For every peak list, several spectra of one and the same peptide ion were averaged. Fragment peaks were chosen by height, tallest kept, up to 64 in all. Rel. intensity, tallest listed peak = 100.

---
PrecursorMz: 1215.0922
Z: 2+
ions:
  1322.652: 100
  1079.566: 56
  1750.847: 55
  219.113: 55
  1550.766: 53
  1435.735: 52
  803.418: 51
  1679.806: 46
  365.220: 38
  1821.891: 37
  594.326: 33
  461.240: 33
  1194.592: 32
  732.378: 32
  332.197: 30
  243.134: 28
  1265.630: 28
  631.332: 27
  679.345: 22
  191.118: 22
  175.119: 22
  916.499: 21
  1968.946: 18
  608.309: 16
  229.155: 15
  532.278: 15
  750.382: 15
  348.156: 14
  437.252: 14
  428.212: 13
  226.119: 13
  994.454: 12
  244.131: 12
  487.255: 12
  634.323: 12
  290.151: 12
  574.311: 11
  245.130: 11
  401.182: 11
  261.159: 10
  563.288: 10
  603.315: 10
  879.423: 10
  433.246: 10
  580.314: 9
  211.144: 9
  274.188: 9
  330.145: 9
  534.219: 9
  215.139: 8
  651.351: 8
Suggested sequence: AFLEFAAEDLGADYIATGHYVR
Conf.: very high, 99%
Close rivals: -
Elemental formula: C112H161N27O34
Share of listed intensity explained: 82%
Bonds covered: 20 of 21
From protein: tRNA-specific 2-thiouridylase MnmA (mnmA, P25745)
Taxon: Escherichia coli
Identified fragments: {"175.119": "y1", "274.188": "y2", "437.252": "y3", "574.311": "y4", "631.332": "y5", "732.378": "y6", "803.418": "y7", "916.499": "y8", "1079.566": "y9", "1194.592": "y10", "1265.630": "y11", "1322.652": "y12", "1435.735": "y13", "1550.766": "y14", "1679.806": "y15", "1750.847": "y16", "1821.891": "y17", "1968.946": "y18", "219.113": "b2", "332.197": "b3", "461.240": "b4", "608.309": "b5", "679.345": "b6", "750.382": "b7", "879.423": "b8", "994.454": "b9", "191.118": "a2", "433.246": "a4", "580.314": "a5", "651.351": "a6", "215.139": "int(LE-CO)", "243.134": "int(LE)", "261.159": "int(FL)", "290.151": "int(FAA)", "330.145": "int(EFA-H2O)", "348.156": "int(EFA)"}

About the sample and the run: In terms of species, the sample is from Escherichia coli. Which fragmentation method? HCD.